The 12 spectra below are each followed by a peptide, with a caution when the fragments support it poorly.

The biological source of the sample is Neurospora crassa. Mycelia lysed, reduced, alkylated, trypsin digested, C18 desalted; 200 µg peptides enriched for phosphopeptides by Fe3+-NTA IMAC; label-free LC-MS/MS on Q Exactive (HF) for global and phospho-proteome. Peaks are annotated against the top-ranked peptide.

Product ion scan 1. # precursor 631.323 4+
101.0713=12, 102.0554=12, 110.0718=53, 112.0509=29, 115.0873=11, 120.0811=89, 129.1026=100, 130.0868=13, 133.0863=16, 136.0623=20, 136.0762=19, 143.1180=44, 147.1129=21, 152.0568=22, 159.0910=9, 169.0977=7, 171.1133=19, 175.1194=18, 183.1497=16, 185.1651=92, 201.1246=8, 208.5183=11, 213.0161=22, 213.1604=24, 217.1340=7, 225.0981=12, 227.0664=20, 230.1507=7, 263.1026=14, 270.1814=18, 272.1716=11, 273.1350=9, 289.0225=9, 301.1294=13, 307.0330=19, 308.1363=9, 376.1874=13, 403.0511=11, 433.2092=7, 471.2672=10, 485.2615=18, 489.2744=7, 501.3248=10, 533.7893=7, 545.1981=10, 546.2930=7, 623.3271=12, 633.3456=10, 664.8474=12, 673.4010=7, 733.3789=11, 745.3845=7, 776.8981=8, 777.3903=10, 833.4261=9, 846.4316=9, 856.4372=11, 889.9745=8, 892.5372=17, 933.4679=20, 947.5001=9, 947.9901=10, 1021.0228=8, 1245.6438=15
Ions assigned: none made
ID: none found

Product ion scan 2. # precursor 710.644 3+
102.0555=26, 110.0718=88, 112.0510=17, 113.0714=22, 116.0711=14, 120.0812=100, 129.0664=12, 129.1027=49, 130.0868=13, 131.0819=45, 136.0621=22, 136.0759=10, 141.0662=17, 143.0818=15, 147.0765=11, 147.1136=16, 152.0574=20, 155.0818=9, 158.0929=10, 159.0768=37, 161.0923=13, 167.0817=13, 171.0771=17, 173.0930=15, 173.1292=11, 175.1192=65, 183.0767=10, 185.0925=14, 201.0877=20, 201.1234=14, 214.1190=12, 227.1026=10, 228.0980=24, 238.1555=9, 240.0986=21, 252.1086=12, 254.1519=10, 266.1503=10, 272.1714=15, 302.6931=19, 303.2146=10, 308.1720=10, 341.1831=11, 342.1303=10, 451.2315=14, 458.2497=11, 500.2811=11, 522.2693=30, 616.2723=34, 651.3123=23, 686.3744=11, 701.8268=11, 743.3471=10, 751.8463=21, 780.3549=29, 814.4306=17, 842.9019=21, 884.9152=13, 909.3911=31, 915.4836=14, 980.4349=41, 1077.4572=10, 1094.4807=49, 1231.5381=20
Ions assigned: none made
ID: no reliable match

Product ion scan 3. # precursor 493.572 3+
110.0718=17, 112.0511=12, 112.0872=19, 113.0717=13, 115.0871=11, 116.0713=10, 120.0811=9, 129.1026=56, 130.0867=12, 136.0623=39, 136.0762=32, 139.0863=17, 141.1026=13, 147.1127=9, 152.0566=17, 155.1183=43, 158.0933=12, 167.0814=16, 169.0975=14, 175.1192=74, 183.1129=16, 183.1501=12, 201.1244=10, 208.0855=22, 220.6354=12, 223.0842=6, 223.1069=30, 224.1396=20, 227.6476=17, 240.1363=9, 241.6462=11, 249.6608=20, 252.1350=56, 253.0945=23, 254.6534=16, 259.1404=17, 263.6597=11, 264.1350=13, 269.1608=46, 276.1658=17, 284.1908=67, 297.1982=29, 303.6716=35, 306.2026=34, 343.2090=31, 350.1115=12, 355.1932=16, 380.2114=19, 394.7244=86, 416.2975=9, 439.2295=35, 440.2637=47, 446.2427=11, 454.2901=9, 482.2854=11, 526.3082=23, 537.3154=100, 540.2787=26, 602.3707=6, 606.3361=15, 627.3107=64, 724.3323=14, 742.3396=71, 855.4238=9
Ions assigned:
175.1192 → y1 +R
276.1658 → y2 +T
439.2295 → y3 +Y
540.2787 → y4 +T
627.3107 → y5 +S
742.3396 → y6 +D
855.4238 → y7 +L
158.0933 → y1-NH3
259.1404 → y2-NH3
724.3323 → y6-H2O
526.3082 → b5-H3PO4
263.6597 → b5-H3PO4++
112.0872 → imm R-NH3
136.0762 → imm Y
ID: RKTS[+79.9663]ALDSTYTR
Confidence: 65%
Alternative assignments: RKT[+79.9663]SALDSTYTR (30%)

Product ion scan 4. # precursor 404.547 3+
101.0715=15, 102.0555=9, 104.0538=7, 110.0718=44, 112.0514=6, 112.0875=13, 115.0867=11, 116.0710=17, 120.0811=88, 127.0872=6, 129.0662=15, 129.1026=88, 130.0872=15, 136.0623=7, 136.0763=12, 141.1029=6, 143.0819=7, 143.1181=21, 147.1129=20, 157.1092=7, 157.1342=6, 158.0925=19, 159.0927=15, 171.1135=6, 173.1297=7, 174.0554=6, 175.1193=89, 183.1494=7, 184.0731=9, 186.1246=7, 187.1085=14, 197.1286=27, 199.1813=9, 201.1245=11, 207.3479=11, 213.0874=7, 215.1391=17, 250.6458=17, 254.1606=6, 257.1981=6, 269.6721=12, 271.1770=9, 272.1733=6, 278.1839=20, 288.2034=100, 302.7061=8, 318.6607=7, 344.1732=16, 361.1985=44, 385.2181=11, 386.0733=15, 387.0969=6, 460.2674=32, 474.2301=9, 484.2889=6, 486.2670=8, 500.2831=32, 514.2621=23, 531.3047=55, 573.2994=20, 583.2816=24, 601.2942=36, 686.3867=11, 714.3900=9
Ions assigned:
175.1193 → y1 +R
361.1985 → y2 +W
460.2674 → y3 +V
531.3047 → y4 +A
257.1981 → b2 +KK
129.1026 → b2++
157.1092 → y1-H2O
158.0925 → y1-NH3
344.1732 → y2-NH3
484.2889 → b5-H3PO4
112.0875 → imm R-NH3
159.0927 → imm W
ID: KKS[+79.9663]TGVAVWR
Confidence: 65%
Alternative assignments: KKST[+79.9663]GVAVWR (35%)

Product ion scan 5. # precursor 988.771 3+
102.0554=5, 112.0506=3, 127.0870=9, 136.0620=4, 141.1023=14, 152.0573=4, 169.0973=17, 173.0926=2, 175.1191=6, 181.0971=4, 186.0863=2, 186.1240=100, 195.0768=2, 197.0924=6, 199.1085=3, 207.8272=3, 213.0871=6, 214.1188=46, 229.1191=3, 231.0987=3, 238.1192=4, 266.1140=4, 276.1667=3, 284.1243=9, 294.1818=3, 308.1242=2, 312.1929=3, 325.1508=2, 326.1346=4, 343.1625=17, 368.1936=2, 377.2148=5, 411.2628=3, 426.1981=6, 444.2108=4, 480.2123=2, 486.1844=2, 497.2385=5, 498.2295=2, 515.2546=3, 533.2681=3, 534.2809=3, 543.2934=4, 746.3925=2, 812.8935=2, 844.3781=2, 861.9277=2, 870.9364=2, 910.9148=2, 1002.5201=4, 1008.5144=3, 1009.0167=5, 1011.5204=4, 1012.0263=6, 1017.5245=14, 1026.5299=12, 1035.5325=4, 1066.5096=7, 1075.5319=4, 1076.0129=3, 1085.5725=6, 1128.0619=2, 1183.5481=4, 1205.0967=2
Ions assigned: none made
ID: none found

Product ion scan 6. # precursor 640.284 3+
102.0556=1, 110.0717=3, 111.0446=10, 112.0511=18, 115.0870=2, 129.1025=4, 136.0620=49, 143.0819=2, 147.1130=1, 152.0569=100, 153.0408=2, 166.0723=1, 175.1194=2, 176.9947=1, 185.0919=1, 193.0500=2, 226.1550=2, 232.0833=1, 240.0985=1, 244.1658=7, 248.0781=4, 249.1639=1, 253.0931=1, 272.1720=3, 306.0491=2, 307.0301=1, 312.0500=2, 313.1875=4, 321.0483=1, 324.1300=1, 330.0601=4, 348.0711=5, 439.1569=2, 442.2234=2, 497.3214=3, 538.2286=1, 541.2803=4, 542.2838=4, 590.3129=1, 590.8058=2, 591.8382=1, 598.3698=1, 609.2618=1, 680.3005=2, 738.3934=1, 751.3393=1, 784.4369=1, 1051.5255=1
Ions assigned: none made
ID: no peptide assigned

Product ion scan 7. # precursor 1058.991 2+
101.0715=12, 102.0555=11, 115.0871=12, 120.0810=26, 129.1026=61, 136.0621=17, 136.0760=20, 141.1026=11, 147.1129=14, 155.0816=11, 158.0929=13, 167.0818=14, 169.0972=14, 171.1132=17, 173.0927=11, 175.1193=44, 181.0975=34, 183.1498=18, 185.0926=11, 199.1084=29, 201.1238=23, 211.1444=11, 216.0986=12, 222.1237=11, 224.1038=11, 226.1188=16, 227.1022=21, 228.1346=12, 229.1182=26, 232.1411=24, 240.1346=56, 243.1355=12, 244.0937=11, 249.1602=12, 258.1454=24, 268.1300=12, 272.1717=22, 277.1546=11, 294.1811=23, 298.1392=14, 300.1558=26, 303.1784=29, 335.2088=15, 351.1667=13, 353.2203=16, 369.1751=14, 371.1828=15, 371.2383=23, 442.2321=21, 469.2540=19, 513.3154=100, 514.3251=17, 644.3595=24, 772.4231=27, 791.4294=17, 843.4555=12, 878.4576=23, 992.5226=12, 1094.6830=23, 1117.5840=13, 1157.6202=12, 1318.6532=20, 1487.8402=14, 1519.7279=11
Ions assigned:
175.1193 → y1 +R
232.1411 → y2 +G
303.1784 → y3 +A
513.3154 → y5 +PI
644.3595 → y6 +M
791.4294 → y7 +F
878.4576 → y8 +S
258.1454 → b2 +EK
158.0929 → y1-NH3
1117.5840 → y11-H3PO4
1318.6532 → y14-H3PO4
1519.7279 → y16-H3PO4
240.1346 → b2-H2O
353.2203 → b3-H2O
102.0555 → a1
120.0810 → imm F
514.3251 → y5 isotope
ID: EKLESNGGSGS[+79.9663]LSFMPIAGR
Confidence: 75%
Alternative assignments: EKLESNGGS[+79.9663]GSLSFMPIAGR (15%); EKLESNGGSGSLS[+79.9663]FMPIAGR (5%)

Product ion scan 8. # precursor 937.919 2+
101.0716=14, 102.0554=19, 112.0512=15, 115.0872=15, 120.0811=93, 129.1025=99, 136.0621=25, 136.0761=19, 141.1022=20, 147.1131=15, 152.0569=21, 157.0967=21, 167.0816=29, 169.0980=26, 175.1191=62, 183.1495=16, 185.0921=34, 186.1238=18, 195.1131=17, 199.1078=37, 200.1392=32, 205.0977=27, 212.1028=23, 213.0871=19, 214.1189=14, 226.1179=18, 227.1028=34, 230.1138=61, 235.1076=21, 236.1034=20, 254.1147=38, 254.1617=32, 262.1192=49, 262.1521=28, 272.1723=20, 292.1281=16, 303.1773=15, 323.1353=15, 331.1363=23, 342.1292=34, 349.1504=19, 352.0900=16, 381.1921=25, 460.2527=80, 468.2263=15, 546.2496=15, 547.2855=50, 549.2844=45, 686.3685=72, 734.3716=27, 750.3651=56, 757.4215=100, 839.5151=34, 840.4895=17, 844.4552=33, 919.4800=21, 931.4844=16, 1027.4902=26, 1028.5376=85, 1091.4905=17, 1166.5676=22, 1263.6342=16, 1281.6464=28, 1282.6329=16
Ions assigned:
175.1191 → y1 +R
262.1521 → y2 +S
460.2527 → y4 +PT
547.2855 → y5 +S
757.4215 → y7 +PL
844.4552 → y8 +S
931.4844 → y9 +S
1028.5376 → y10 +P
205.0977 → b2 +FG
262.1192 → b3 +G
549.2844 → y11-H3PO4++
1281.6464 → y13-H3PO4
292.1281 → internal GFS
349.1504 → internal GGFS
352.0900 → internal PSS[+79.9663]
120.0811 → imm F
1282.6329 → y13-H3PO4 isotope
ID: FGGFSPSS[+79.9663]PSSPLSPTSR
Confidence: 60%
Alternative assignments: FGGFS[+79.9663]PSSPSSPLSPTSR (30%); FGGFSPS[+79.9663]SPSSPLSPTSR (10%)

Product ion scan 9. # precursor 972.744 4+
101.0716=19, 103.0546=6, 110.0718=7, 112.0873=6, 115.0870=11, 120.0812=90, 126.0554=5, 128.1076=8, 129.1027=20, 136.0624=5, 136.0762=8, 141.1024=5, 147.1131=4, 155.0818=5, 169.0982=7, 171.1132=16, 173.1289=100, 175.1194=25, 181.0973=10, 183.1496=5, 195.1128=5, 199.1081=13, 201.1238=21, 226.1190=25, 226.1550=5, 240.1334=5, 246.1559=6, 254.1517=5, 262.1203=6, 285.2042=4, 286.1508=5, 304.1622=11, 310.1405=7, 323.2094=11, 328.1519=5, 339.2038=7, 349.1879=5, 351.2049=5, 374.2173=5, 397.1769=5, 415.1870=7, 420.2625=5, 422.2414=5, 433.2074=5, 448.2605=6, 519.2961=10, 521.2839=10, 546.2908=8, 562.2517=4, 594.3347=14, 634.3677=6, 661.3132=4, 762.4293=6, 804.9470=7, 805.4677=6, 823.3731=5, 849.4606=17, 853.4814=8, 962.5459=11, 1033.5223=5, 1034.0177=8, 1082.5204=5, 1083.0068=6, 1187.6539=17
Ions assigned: none made
ID: none found

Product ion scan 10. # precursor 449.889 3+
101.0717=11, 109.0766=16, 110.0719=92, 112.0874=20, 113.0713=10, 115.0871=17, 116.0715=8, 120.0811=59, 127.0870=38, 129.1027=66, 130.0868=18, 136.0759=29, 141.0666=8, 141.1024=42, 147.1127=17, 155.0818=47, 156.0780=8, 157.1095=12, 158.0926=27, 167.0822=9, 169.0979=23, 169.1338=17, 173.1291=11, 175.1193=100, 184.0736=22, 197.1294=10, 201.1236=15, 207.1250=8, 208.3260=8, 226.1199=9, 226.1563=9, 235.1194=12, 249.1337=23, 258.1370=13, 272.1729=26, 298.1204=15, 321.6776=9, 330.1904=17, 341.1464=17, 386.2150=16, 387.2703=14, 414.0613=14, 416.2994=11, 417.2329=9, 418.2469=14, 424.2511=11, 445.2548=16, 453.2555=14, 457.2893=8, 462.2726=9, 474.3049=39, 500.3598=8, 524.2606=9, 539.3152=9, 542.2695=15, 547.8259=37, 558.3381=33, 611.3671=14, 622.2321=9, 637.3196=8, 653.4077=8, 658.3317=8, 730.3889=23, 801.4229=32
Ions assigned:
175.1193 → y1 +R
387.2703 → y3 +LV
474.3049 → y4 +S
611.3671 → y5 +H
157.1095 → y1-H2O
158.0926 → y1-NH3
457.2893 → y4-NH3
453.2555 → y9-H3PO4++
542.2695 → b6-H3PO4
622.2321 → b6-H2O
417.2329 → precursor-H3PO4+++
386.2150 → internal RTGA
110.0719 → imm H
112.0874 → imm R-NH3
ID: SRTGAS[+79.9663]PHSLVR
Confidence: 75%
Alternative assignments: S[+79.9663]RTGASPHSLVR (20%)

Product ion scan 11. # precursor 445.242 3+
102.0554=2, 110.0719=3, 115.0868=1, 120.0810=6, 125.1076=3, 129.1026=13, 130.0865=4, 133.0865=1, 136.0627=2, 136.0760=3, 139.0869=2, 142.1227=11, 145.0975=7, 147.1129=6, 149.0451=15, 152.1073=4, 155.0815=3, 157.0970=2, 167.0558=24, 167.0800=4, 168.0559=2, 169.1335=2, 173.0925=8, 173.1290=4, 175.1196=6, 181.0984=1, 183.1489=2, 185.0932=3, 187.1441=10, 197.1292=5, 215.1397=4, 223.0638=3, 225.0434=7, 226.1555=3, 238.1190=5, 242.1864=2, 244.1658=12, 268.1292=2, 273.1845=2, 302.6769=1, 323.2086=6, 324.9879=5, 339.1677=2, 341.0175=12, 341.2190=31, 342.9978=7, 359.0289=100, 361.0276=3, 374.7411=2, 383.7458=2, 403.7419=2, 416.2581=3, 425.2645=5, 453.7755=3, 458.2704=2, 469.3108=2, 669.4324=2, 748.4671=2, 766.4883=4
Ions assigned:
147.1129 → y1 +K
244.1658 → y2 +P
341.2190 → y3 +P
469.3108 → y4 +K
669.4324 → y6 +SL
766.4883 → y7 +P
383.7458 → y7++
215.1397 → b2 +LT
129.1026 → y1-H2O
130.0865 → y1-NH3
226.1555 → y2-H2O
323.2086 → y3-H2O
748.4671 → y7-H2O
374.7411 → y7-H2O++
425.2645 → y8-H3PO4++
197.1292 → b2-H2O
187.1441 → a2
ID: LTATT[+79.9663]PSLKPPK
Confidence: 95%
Molecular formula: C57H101N14O20P; Matched intensity: 29%; Bond coverage: 7 of 11; Order not shown by the fragments: L1-T2, A3-T5, S7-L8

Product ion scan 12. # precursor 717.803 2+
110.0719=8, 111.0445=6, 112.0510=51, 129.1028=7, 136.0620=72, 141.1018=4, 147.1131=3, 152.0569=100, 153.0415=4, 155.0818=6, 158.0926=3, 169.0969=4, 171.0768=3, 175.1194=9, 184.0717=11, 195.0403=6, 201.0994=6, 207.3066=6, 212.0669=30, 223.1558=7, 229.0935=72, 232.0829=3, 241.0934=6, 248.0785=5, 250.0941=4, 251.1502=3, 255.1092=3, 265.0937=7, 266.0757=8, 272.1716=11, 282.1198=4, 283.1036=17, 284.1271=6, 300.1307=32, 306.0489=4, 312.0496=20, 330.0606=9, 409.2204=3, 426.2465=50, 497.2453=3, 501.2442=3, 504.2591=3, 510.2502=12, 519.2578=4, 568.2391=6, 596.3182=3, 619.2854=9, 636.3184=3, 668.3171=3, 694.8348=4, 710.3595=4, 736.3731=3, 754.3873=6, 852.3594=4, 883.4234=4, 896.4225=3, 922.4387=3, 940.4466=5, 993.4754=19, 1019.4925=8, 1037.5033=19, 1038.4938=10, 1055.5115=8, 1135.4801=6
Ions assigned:
175.1194 → y1 +R
272.1716 → y2 +P
426.2465 → y4 +PG
852.3594 → y8
1135.4801 → y11 +PGE
568.2391 → y11++
229.0935 → b2 +NN
300.1307 → b3 +A
158.0926 → y1-NH3
409.2204 → y4-NH3
596.3182 → y6-H3PO4
754.3873 → y8-H3PO4
883.4234 → y9-H3PO4
940.4466 → y10-H3PO4
1037.5033 → y11-H3PO4
519.2578 → y11-H3PO4++
212.0669 → b2-NH3
282.1198 → b3-H2O
283.1036 → b3-NH3
201.0994 → a2
284.1271 → internal PGE
1038.4938 → y11-H3PO4 isotope
ID: NNAPGEGTTS[+79.9663]PGPR
Confidence: 80%
Alternative assignments: NNAPGEGTT[+79.9663]SPGPR (10%); NNAPGEGT[+79.9663]TSPGPR (10%)